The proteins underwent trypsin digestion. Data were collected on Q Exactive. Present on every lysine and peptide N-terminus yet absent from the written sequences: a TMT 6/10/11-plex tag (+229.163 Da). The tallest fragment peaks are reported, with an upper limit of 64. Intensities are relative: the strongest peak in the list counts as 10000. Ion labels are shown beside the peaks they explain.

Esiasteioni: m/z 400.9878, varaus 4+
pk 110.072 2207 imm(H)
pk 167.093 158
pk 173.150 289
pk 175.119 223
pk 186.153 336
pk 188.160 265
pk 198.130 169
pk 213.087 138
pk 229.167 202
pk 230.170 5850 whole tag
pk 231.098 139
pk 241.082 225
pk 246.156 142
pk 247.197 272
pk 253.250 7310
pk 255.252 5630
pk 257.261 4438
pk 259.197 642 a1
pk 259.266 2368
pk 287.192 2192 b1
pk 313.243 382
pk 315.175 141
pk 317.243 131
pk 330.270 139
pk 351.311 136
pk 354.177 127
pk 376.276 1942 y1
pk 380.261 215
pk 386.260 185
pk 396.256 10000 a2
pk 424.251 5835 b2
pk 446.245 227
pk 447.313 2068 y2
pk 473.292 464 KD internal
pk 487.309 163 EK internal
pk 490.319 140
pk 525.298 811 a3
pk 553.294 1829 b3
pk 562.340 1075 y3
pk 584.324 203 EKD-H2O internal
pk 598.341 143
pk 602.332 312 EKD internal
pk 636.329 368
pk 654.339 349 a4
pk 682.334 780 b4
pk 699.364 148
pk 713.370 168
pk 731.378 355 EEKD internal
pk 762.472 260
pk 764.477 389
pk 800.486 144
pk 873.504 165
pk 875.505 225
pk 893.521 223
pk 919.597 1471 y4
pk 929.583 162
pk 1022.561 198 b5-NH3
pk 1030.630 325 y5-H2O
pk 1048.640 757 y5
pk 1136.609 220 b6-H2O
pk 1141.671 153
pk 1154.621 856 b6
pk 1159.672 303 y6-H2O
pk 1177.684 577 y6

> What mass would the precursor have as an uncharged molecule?
The calculation (m/z − 1.00728) × 4 returns 1599.922 Da.

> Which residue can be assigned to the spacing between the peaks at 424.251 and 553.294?
Delta = 129.043; match: glutamate (E) (residue mass 129.043).

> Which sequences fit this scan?
GHEEKDAK - 99%

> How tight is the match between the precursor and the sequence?
A theoretical m/z of 400.9870 puts the error at +2.0 ppm.

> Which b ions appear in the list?
b1, b2, b3, b4 and b6.